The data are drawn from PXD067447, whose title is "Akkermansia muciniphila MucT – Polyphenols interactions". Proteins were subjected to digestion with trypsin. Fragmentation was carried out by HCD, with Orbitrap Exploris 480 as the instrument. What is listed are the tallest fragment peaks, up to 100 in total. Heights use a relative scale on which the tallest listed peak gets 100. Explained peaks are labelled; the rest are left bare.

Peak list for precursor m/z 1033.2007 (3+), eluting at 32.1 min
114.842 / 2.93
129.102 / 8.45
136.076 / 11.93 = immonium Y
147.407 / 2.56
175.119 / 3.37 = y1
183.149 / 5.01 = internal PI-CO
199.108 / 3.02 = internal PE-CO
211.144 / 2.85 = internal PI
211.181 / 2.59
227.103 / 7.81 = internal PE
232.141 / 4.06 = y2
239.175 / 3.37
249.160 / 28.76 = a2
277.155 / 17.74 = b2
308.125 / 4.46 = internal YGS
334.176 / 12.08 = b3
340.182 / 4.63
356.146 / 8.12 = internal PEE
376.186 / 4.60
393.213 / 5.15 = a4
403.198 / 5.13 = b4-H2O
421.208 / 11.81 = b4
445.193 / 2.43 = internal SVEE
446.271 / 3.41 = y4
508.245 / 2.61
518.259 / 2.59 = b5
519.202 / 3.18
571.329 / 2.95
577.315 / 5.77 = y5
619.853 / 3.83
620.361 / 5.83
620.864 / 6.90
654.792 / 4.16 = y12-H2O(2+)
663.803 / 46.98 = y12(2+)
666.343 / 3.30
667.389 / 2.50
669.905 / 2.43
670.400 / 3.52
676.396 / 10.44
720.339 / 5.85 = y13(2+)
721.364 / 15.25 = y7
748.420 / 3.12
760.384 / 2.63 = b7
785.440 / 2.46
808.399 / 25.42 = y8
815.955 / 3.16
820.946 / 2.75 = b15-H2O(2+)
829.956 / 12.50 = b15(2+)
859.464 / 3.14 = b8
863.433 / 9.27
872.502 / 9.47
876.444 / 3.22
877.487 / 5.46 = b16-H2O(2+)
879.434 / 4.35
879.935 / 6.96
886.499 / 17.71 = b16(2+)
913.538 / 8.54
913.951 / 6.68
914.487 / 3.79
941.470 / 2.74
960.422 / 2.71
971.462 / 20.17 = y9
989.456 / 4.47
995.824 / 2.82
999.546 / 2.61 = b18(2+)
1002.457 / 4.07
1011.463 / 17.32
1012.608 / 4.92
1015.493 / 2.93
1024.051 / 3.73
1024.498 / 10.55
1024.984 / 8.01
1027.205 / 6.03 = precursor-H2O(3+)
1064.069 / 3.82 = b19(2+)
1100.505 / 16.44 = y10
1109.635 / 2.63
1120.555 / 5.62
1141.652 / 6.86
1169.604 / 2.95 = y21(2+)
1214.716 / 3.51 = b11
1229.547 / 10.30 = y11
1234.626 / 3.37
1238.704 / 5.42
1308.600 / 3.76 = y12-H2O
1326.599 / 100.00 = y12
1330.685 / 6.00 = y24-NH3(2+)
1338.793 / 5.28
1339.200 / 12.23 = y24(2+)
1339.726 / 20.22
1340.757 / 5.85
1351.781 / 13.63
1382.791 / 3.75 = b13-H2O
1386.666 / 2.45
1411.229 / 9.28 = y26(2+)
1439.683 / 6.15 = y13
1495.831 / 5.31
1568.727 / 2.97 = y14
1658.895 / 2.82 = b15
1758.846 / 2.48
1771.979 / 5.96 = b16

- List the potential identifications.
  IYGSPIEVKKVSVEELPEEYSGSMTLGR 99%

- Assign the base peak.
  m/z: 1326.599 | Ion: y12 | Description: the last 12 residues (PEEYSGSMTLGR), charge 1+

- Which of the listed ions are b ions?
  b2, b3, b4, b5, b7, b8, b11, b15, b16, b18 and b19.

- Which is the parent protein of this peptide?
  ROK family protein (Amuc_0590, B2UPF0), residues 120 to 147.